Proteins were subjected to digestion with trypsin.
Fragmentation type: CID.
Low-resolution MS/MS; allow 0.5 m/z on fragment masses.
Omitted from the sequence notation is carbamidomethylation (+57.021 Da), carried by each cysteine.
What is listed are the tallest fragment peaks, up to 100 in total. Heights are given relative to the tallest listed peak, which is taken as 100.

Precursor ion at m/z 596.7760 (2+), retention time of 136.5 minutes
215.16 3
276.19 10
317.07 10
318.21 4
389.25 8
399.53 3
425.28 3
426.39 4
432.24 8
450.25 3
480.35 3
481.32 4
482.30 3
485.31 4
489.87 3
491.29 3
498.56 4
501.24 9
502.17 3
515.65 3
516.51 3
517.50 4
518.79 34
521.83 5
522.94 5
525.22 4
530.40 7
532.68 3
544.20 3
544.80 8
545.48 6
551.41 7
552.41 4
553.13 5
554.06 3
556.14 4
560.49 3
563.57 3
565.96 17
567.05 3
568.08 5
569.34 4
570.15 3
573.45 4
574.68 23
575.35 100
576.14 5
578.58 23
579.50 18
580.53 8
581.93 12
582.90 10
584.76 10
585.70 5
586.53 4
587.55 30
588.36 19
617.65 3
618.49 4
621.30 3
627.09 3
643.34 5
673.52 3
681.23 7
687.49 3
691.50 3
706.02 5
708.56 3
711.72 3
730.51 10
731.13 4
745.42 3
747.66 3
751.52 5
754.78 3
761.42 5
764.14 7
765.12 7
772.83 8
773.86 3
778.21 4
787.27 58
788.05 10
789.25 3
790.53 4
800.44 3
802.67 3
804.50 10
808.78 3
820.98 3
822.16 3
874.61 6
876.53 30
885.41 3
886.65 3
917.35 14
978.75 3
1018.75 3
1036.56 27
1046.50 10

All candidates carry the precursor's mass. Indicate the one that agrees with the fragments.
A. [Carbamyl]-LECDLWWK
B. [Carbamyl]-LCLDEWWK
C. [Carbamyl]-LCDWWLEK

Answer: C
The b and y ions that match come to 5 for A, 6 for B and 13 for C.

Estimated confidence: 90%
What each peak is:
575.35 → y4
518.79 → y7++
876.53 → y6
1036.56 → y7
917.35 → b6
804.50 → b5
1046.50 → b7
317.07 → b2
276.19 → y2
389.25 → y3
432.24 → b3
761.42 → y5